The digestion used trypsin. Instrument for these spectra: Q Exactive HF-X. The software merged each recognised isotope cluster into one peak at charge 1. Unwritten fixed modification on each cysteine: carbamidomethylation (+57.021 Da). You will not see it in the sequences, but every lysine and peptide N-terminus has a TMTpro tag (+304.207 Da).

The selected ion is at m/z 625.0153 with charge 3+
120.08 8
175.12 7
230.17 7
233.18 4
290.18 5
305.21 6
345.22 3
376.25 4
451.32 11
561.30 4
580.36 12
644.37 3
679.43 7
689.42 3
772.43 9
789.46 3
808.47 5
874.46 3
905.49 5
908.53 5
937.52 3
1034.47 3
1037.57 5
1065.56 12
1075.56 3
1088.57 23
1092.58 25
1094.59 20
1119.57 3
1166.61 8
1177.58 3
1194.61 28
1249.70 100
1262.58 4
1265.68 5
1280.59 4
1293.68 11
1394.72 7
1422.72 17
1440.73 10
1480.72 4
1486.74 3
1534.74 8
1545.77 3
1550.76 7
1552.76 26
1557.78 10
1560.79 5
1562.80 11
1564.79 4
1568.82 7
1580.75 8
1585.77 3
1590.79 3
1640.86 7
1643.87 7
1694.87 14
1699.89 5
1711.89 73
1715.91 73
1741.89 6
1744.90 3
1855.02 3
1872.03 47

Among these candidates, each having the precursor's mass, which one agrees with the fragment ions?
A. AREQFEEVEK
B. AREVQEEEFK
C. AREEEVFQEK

Option A. Looking at matched b and y ions, we get 11 for A, 3 for B and 5 for C.

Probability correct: 99%
Marked peaks:
- 120.08: F immonium
- 305.21: cleaved tag
- 376.25: b1
- 451.32: y1
- 580.36: y2
- 644.37: b3-NH3
- 679.43: y3
- 772.43: b4-NH3
- 789.46: b4
- 808.47: y4
- 937.52: y5
- 1037.57: a6
- 1065.56: b6
- 1166.61: a7
- 1177.58: b7-NH3
- 1194.61: b7
- 1265.68: a8
- 1293.68: b8
- 1394.72: a9
- 1422.72: b9